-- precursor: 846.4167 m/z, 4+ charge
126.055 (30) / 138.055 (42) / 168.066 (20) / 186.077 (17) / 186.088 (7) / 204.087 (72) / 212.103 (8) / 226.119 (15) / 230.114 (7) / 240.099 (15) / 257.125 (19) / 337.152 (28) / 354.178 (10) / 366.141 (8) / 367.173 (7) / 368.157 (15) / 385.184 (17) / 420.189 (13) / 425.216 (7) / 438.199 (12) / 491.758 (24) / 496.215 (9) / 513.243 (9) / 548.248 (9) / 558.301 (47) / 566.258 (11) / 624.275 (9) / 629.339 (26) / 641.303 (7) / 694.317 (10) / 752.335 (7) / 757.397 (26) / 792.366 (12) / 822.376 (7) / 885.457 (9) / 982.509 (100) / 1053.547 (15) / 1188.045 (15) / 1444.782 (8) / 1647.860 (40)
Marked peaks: 186.088 = internal QG; 212.103 = internal QT-H2O; 226.119 = internal PQ; 230.114 = internal QT; 257.125 = internal QQ; 337.152 = b(3); 354.178 = internal PQQ; 385.184 = internal QQQ; 420.189 = b(4)-H2O; 425.216 = internal QQAP; 438.199 = b(4); 491.758 = y(9)^2; 513.243 = internal QQQQ; 548.248 = b(5)-H2O; 558.301 = y(5); 566.258 = b(5); 629.339 = y(6); 694.317 = b(6); 757.397 = y(7); 822.376 = b(7); 885.457 = y(8); 982.509 = y(9); 1053.547 = y(10)
ID: (pyro)-QPQTQQQQQQQQQQQGLGQQAPQQAPSQAR (0.90)
Modified residues: cyclisation to pyroglutamate on the N-terminus
Chemical formula: C137H220N50O51
Monoisotopic mass: 3381.6159 Da
Precursor mass error: +6.5 ppm
Intensity explained: 57%
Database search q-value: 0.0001
Protein match: Protein bassoon (Bsn, O88737)
Species: Mus musculus
Neutral mass: 3381.638 Da

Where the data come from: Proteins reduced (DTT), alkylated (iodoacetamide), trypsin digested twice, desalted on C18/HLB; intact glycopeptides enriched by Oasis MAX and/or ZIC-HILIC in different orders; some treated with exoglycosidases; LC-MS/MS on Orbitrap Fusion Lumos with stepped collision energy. The protease here was trypsin. MS instrument: Orbitrap Fusion Lumos | fragmentation: HCD.